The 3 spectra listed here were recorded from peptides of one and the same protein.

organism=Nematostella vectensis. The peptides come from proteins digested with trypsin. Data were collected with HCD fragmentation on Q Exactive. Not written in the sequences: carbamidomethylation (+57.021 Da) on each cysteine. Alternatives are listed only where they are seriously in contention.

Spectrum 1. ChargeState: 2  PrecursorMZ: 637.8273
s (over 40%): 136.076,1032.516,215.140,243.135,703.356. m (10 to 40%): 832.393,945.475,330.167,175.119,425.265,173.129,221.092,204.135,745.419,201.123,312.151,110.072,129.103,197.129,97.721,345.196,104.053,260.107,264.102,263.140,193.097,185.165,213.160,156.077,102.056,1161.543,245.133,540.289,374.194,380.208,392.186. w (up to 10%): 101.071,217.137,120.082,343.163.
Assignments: immonium Y = 136.076, y(8)+ = 1032.516, a(2)+ = 215.140, b(2)+ = 243.135, y(5)+ = 703.356, y(6)+ = 832.393, y(7)+ = 945.475, b(3)+ = 330.167, y(1)+ = 175.119, y(3)+ = 425.265, int SL-CO = 173.129, int SL = 201.123, b(3)-H2O+ = 312.151, immonium H = 110.072, immonium E = 102.056, y(9)+ = 1161.543, y(4)+ = 540.289, int YDL = 392.186
Putative peptide: IESLEYDLHR
Confidence: 99%
Other possibilities: none found

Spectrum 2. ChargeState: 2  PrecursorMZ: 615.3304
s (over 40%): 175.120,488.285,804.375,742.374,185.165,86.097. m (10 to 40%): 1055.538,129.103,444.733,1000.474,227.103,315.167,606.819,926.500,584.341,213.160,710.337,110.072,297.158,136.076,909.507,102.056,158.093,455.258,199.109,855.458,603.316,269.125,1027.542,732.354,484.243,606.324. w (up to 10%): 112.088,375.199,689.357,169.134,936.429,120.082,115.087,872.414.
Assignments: y(1)+ = 175.120, y(4)+ = 488.285, b(6)+ = 742.374, a(2)+ = 185.165, immonium L/I = 86.097, b(9)+ = 1055.538, y(7)++ = 444.733, y(8)-NH3+ = 1000.474, precursor-NH3++ = 606.819, b(8)+ = 926.500, b(2)+ = 213.160, immonium E = 102.056, y(1)-NH3+ = 158.093, b(7)+ = 855.458, y(5)+ = 603.316, a(9)+ = 1027.542, y(6)+ = 732.354, precursor-H2O++ = 606.324, immonium R-NH3 = 112.088, y(3)+ = 375.199
Putative peptide: LVEREDIAER
Confidence: 99%
Other possibilities: none found

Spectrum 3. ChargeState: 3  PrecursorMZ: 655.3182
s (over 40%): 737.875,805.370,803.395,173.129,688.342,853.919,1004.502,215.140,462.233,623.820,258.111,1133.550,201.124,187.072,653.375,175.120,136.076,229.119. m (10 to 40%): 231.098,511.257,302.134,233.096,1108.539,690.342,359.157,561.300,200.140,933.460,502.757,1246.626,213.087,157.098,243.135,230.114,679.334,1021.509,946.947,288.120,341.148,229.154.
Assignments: y(13)++ = 737.875, y(7)+ = 805.370, y(14)++ = 803.395, y(12)++ = 688.342, y(15)++ = 853.919, y(9)+ = 1004.502, int EL-CO = 215.140, y(4)+ = 462.233, y(11)++ = 623.820, b(3)+ = 258.111, y(10)+ = 1133.550, int VE-CO = 201.124, int GE = 187.072, y(1)+ = 175.120, int VE = 229.119, int ET = 231.098, int TM = 233.096, y(6)+ = 690.342, b(4)+ = 359.157, y(5)+ = 561.300, int AK = 200.140, y(8)+ = 933.460, y(9)++ = 502.757, y(11)+ = 1246.626, int ET-H2O = 213.087, int EL = 243.135, a(3)+ = 230.114, y(12)-H2O++ = 679.334, y(17)++ = 946.947, int GET = 288.120, b(4)-H2O+ = 341.148
Putative peptide: AGETMVELEAKDEVASER
Confidence: 99%
Other possibilities: none found

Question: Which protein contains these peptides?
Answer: Uncharacterized protein (NEMVEDRAFT_v1g63023, A7RM94).

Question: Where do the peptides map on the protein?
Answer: IESLEYDLHR (144-153), AGETMVELEAKDEVASER (154-171), LVEREDIAER (189-198).

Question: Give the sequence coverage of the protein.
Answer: Covered residues: 38/228 (17%).